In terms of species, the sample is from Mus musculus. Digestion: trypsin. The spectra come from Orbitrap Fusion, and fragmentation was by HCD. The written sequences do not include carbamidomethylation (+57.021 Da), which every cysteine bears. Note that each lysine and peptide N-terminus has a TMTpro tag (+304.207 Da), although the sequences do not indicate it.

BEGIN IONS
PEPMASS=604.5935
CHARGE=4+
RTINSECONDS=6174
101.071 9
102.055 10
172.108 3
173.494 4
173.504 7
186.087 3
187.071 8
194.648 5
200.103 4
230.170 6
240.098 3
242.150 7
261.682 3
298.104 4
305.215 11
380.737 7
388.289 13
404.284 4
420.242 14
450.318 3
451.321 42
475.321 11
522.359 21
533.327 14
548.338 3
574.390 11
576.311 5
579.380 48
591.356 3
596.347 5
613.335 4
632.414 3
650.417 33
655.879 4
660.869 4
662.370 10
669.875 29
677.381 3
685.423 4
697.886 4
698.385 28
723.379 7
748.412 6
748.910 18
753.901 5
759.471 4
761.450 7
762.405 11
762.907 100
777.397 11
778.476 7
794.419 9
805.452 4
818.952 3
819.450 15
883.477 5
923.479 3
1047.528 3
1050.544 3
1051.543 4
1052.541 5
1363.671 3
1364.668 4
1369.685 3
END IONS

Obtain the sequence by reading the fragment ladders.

The neutral mass calculated from the precursor m/z 604.5935 and charge 4+ is 2414.345 Da.

Beginning at water plus a proton (19.018), read the y ions from the C-terminus:
y1 451.321: +432.303 = K(+304.21)
y2 522.359: +71.038 = A
y3 579.380: +57.021 = G
y4 650.417: +71.037 = A
y5 778.476: +128.059 = Q
From the final y ion to the full peptide (MH+): 1636.88 = unidentified residues

Stepping through the b ions from the N-terminus, beginning from a proton (1.007):
b1 420.242: +419.235 = D with the terminal +304.21
b2 533.327: +113.085 = L/I
b3 662.370: +129.043 = E
b4 777.397: +115.027 = D

Given the precursor mass, the b ion at 777.397 and the y ion at 778.476 break bonds that are 860.49 apart: unidentified residues

These singly charged ions give only part of the sequence: DLED[gap 860.49]QAGAK. L stands for leucine or isoleucine, which have the same mass.

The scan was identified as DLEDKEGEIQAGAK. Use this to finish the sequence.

K(+304.21)EGEI weighs 860.493, for the gap of 860.49.
The whole peptide comes to 2414.347 Da, against 2414.345 measured.

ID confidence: 99%
Annotated peaks:
mz,ion
451.32,y1
522.36,y2
261.68,y2^2
579.38,y3
650.42,y4
778.48,y5
420.24,b1
533.33,b2
662.37,b3
777.40,b4
669.88,b6^2
698.39,b7^2
762.91,b8^2
819.45,b9^2
883.48,b10^2
761.45,y5-NH3
596.35,b5-H2O^2
660.87,b6-H2O^2
753.90,b8-H2O^2
172.11,int(QA-CO)
187.07,int(EG)
200.10,int(QA)
242.15,int(IQ)
548.34,int(DK)
677.38,int(EDK)
101.07,Imm-Q
102.06,Imm-E
305.22,tag ion